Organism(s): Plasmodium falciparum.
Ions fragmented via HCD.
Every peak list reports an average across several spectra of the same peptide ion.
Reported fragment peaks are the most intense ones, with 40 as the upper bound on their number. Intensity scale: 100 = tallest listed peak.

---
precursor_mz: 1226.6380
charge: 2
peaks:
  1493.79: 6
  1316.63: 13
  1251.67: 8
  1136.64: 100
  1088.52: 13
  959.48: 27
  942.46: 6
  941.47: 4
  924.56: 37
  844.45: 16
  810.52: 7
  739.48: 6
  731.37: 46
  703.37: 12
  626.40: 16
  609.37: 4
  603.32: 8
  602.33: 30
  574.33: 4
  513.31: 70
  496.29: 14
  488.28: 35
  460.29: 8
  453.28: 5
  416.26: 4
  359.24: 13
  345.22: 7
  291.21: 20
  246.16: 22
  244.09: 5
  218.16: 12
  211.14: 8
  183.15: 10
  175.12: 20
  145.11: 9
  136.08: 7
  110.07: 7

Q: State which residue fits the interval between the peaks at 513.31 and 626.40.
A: That is a gap of 113.09, so it matches leucine or isoleucine (L/I) (residue mass 113.08).

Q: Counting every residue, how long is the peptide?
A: Residue count: 21.

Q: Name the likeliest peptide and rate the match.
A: [iTRAQ4plex]-TLENELDELDPDNALLPAGLR - high, 99%

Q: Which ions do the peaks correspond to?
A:
145.11 cleaved tag
175.12 y1
183.15 internal LP-28
211.14 internal LP
218.16 a1
244.09 internal EN
246.16 b1
345.22 y3
359.24 b2
416.26 y4
460.29 a3
488.28 b3
496.29 y5-17
513.31 y5
574.33 a4
602.33 b4
603.32 b4 13C
609.37 y6-17
626.40 y6
703.37 a5
731.37 b5
739.48 y7
810.52 y8
844.45 b6
924.56 y9
941.47 b7-18
942.46 b7-17
959.48 b7
1088.52 b8
1136.64 y11
1251.67 y12
1316.63 b10
1493.79 y14